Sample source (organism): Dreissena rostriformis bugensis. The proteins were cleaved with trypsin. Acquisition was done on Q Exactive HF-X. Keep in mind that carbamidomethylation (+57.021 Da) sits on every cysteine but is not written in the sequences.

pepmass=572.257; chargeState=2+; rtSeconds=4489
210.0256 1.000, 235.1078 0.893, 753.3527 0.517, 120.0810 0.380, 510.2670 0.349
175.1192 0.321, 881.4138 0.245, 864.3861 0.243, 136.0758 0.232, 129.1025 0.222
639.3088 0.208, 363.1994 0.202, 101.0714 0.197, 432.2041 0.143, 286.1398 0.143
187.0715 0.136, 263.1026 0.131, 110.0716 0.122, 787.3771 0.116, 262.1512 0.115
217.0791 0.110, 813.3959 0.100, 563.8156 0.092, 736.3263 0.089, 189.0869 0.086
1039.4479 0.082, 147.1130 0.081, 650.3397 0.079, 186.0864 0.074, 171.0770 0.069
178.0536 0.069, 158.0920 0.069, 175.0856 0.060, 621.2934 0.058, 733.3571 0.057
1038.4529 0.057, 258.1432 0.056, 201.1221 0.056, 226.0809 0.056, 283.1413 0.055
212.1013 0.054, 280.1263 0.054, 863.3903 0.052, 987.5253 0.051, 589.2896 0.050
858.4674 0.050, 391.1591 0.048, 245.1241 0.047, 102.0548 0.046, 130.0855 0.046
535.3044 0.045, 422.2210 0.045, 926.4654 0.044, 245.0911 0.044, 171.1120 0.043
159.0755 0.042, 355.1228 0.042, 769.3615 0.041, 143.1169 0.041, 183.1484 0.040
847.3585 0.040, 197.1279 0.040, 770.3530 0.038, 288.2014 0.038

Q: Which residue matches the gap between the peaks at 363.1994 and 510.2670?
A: The gap amounts to 147.0676; the matching residue is phenylalanine (F) at residue mass 147.0684.

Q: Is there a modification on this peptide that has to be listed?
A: None to report.

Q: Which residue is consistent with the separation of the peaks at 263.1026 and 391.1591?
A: Gap of 128.0565 observed, consistent with residue mass 128.0586 for glutamine (Q).

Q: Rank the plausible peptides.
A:
  DFQNEFTSR (99%)

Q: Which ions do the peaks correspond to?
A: 101.0714 is immonium Q | 102.0548 is immonium E | 120.0810 is immonium F | 158.0920 is y1-NH3 | 171.0770 is int TS-H2O | 175.1192 is y1 | 189.0869 is int TS | 235.1078 is a2 | 245.0911 is b2-H2O | 245.1241 is y2-NH3 | 262.1512 is y2 | 263.1026 is b2 | 363.1994 is y3 | 391.1591 is b3 | 432.2041 is y7-H2O^2+ | 510.2670 is y4 | 621.2934 is y5-H2O | 639.3088 is y5 | 736.3263 is y6-NH3 | 753.3527 is y6 | 864.3861 is y7-NH3 | 881.4138 is y7

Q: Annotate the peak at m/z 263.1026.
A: m/z 263.1026 is identified as b2, representing the first 2 residues (DF), charge 1+.

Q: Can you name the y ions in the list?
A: y1, y2, y3, y4, y5, y6 and y7.